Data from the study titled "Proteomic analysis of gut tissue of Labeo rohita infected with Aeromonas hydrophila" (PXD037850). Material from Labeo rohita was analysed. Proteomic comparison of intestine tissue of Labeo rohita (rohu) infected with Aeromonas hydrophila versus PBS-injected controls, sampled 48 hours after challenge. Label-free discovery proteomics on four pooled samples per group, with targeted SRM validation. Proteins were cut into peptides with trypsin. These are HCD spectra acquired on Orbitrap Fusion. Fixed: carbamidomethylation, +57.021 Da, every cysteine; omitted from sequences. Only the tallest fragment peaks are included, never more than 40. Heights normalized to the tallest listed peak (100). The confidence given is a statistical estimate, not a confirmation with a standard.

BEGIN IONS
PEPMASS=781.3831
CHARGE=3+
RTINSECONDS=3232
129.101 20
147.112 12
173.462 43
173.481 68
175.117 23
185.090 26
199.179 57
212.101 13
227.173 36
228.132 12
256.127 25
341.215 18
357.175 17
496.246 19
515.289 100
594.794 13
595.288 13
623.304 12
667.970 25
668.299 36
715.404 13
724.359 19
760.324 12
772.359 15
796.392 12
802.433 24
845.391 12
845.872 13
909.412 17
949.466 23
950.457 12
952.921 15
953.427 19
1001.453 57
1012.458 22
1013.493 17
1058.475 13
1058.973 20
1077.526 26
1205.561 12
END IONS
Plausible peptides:
1. IINPSGANTDAYITDKGDGTYR (0.90)
Modified residues: none
Molecular formula: C100H156N28O37
Precursor error: +3.8 ppm
Explained intensity: 42%
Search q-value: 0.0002
Marked peaks:
y19^2+	1001.453
a2	199.179
b2	227.173
y6	668.299
y19^3+	667.970
y1	175.117
y9	1012.458
y20^2+ M+1	1058.973
y4	496.246
y18^2+ M+1	953.427
b3	341.215
y17^2+	909.412
y18^2+	952.921
y20^2+	1058.475
y15^2+	845.391
y7	796.392